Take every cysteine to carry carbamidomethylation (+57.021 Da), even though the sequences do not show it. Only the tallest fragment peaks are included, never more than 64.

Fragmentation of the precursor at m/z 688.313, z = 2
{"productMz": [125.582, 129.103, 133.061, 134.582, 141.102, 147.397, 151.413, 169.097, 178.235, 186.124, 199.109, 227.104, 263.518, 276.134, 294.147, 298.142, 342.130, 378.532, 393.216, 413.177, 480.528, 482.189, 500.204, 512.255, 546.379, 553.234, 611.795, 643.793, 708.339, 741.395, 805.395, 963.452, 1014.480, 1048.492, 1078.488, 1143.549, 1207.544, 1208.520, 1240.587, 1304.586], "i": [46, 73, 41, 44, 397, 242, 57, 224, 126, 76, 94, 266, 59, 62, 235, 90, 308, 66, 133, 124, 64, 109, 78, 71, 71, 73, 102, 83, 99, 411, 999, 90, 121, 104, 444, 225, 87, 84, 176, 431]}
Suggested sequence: APEDGTPWEVM[Oxidation]K
Chance of being right: 99%
Modifications: oxidation on M11 | Calculated mass: 1374.6126 Da | Matched intensity: 72% | Cleavages seen: 8 of 11 | Taxon: Trichoplusia ni
Assigned peaks:
  129.103 y1-H2O
  141.102 a2
  169.097 b2
  199.109 internal TP
  227.104 internal PE
  294.147 y2
  298.142 b3
  342.130 internal PED
  393.216 y3
  512.255 internal PWEV
  553.234 b6-H2O
  643.793 y11-H2O^2
  708.339 y5
  741.395 y6-CH4SO
  805.395 y6
  963.452 y8
  1078.488 y9
  1207.544 y10
  1240.587 y11-CH4SO
  1304.586 y11

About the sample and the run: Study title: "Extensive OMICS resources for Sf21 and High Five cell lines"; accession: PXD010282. Species in the dataset: Spodoptera frugiperda and Trichoplusia ni. Sample conditions: strain: High Five; material: cells; extract: tryptic peptides, high pH reversed-phase prefractionated; method: MaxQuant Andromeda peak list, HCD FTMS. Enzymatic digestion was performed using trypsin. The peak lists were processed by MaxQuant, which moves fragments of known charge to their 1+ m/z.